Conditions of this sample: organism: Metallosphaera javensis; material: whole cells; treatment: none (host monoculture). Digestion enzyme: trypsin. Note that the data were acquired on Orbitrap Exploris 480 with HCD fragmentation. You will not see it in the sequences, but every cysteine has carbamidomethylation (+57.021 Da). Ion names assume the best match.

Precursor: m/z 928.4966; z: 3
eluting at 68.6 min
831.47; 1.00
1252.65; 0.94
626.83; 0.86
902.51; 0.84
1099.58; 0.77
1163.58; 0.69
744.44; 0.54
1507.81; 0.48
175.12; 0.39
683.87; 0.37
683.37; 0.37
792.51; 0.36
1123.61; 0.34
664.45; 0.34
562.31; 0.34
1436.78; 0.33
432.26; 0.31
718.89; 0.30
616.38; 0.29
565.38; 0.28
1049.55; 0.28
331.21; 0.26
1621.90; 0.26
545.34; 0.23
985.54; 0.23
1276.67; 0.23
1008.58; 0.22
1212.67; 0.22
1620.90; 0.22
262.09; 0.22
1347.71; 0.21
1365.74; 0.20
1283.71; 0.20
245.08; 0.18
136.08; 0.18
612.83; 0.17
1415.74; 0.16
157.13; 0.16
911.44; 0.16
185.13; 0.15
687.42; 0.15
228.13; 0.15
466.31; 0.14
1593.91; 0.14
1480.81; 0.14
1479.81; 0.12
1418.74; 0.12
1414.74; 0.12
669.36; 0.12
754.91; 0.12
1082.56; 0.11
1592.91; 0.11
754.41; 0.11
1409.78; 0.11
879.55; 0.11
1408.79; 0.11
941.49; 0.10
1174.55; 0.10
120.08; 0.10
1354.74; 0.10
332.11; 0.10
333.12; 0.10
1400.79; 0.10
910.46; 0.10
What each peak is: {"175.12": "y1", "331.21": "y3", "432.26": "y4", "545.34": "y5", "616.38": "y6", "687.42": "y7", "744.44": "y8", "831.47": "y9", "902.51": "y10", "1049.55": "y11", "1163.58": "y12", "1276.67": "y13", "1347.71": "y14", "1418.74": "y15", "466.31": "b4", "565.38": "b5", "664.45": "b6", "792.51": "b7", "879.55": "b8", "1008.58": "b9", "1123.61": "b10", "562.31": "b10^2", "1252.65": "b11", "626.83": "b11^2", "1365.74": "b12", "683.37": "b12^2", "1436.78": "b13", "718.89": "b13^2", "1507.81": "b14", "754.41": "b14^2", "1620.90": "b15", "941.49": "b17^2", "985.54": "y11-64", "1099.58": "y12-64", "1212.67": "y13-64", "1283.71": "y14-64", "1354.74": "y15-64", "1408.79": "a13", "1479.81": "a14", "1592.91": "a15", "157.13": "int LA-28", "185.13": "int LA", "228.13": "int VQ", "245.08": "int ED", "262.09": "int NM[Oxidation]", "332.11": "int SED", "333.12": "int NM[Oxidation]A", "683.87": "b12^2+i", "754.91": "b14^2+i", "1409.78": "a13+i", "1480.81": "a14+i", "1593.91": "a15+i", "1621.90": "b15+i"}
Candidates, best first:
- RPIVVVQSEDELAAINM[Oxidation]ASGAALTGVR 0.99
Elemental formula: C118H203N35O40S; Calculated mass: 2782.4647 Da; Share of listed intensity explained: 92%; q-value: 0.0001; Order taken from the database: R1-V4, G25-V26